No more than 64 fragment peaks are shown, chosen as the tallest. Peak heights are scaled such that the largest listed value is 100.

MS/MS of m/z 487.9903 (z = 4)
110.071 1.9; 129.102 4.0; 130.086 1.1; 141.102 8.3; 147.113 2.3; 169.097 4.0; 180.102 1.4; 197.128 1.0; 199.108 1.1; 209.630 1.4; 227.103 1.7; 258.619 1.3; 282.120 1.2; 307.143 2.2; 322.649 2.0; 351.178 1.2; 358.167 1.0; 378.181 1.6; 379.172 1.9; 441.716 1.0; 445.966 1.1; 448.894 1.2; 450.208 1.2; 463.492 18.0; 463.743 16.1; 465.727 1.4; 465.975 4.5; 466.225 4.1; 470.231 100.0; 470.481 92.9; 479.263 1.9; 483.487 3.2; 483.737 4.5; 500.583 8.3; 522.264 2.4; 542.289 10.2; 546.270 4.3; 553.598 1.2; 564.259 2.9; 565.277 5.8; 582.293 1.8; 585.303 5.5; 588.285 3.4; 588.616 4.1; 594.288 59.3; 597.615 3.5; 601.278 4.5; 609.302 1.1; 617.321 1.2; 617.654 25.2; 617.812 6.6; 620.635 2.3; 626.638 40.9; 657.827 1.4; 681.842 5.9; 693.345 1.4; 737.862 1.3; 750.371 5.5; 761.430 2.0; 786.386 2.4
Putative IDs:
#1 APSGHHQAGRC(+57.02)LLWAC(+57.02)K (very high, 99%)
Molecular formula: C83H129N29O22S2 | Calculated monoisotopic mass: 1947.9308 Da | Matched intensity: 75% | Backbone bonds with an ion: 12 of 16 | Stretches of unproven order: G9-L13
Identified fragments:
y1: 147.113
y2: 307.143
y3: 378.181
y4: 564.259
y9^2+: 582.293
y10^2+: 617.812
y11^2+: 681.842
y12^2+: 750.371
y12^3+: 500.583
y13^3+: 546.270
y14^3+: 565.277
y15^3+: 594.288
y15^4+: 445.966
y16^3+: 626.638
y16^4+: 470.231
b2: 169.097
b5: 450.208
b7^2+: 358.167
b13^2+: 693.345
b14^2+: 786.386
y1-H2O: 129.102
y1-NH3: 130.086
y10-NH3^2+: 609.302
a2: 141.102
precursor-H2O^4+: 483.487
precursor-NH3^4+: 483.737
internal SGH: 282.120
internal PSGH: 379.172
H immonium: 110.071
y16^4+ M+1: 470.481

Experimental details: Recorded for this sample: run type: standard. MS/MS fragmentation: HCD. Sample: chemically synthesised peptides.